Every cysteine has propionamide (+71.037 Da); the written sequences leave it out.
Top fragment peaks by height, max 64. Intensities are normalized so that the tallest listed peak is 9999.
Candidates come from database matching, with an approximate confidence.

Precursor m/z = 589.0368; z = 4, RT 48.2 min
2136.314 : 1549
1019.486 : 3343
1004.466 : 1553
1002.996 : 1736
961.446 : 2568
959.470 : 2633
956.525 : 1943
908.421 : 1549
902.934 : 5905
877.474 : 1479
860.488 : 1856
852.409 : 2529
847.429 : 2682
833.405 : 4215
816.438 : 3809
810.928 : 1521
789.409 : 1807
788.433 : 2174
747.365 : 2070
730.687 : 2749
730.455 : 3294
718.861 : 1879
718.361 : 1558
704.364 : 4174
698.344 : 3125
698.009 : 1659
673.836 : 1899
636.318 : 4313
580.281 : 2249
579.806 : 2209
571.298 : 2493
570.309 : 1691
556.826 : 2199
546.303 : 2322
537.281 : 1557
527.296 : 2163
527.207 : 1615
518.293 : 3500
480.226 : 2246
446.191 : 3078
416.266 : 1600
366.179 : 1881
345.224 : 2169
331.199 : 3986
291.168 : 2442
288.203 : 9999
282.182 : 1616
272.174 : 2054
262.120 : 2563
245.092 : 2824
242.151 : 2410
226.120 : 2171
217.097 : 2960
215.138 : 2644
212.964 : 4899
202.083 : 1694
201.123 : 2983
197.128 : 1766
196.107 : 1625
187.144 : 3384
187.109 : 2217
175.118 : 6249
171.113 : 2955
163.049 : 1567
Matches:
1. FNSSITYDRHLWEADVQGSK 99%
Mods: none
Elemental formula: C104H153N29O34
Share of listed intensity explained: 24%
Backbone bonds with an ion: 10 of 19
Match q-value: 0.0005
Source protein: Argininosuccinate lyase (ASL, Q3SZJ0)
Annotated peaks:
2136.314 : 1549 (?)
1019.486 : 3343 (y9)
1004.466 : 1553 (?)
1002.996 : 1736 (y17(2+))
961.446 : 2568 (?)
959.470 : 2633 (y16(2+))
956.525 : 1943 (?)
908.421 : 1549 (?)
902.934 : 5905 (y15(2+))
877.474 : 1479 (?)
860.488 : 1856 (?)
852.409 : 2529 (y14(2+))
847.429 : 2682 (?)
833.405 : 4215 (y8)
816.438 : 3809 (?)
810.928 : 1521 (?)
789.409 : 1807 (?)
788.433 : 2174 (?)
747.365 : 2070 (?)
730.687 : 2749 (?)
730.455 : 3294 (?)
718.861 : 1879 (?)
718.361 : 1558 (?)
704.364 : 4174 (y7)
698.344 : 3125 (y18(3+) M+1)
698.009 : 1659 (y18(3+))
673.836 : 1899 (?)
636.318 : 4313 (?)
580.281 : 2249 (?)
579.806 : 2209 (?)
571.298 : 2493 (?)
570.309 : 1691 (?)
556.826 : 2199 (?)
546.303 : 2322 (?)
537.281 : 1557 (?)
527.296 : 2163 (?)
527.207 : 1615 (?)
518.293 : 3500 (y5)
480.226 : 2246 (?)
446.191 : 3078 (?)
416.266 : 1600 (?)
366.179 : 1881 (?)
345.224 : 2169 (?)
331.199 : 3986 (?)
291.168 : 2442 (y3)
288.203 : 9999 (?)
282.182 : 1616 (?)
272.174 : 2054 (?)
262.120 : 2563 (b2)
245.092 : 2824 (b2-NH3)
242.151 : 2410 (?)
226.120 : 2171 (?)
217.097 : 2960 (?)
215.138 : 2644 (?)
212.964 : 4899 (?)
202.083 : 1694 (?)
201.123 : 2983 (?)
197.128 : 1766 (?)
196.107 : 1625 (?)
187.144 : 3384 (?)
187.109 : 2217 (?)
175.118 : 6249 (?)
171.113 : 2955 (?)
163.049 : 1567 (?)

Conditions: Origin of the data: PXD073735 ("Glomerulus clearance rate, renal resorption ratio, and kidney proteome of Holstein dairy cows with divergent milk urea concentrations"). Source organism: Bos taurus. Experimental condition: strain: German Holstein; material: kidney cortex and medulla; medium: total mixed ration, 15% crude protein. enzyme=trypsin. Acquisition instrument: Q Exactive HF.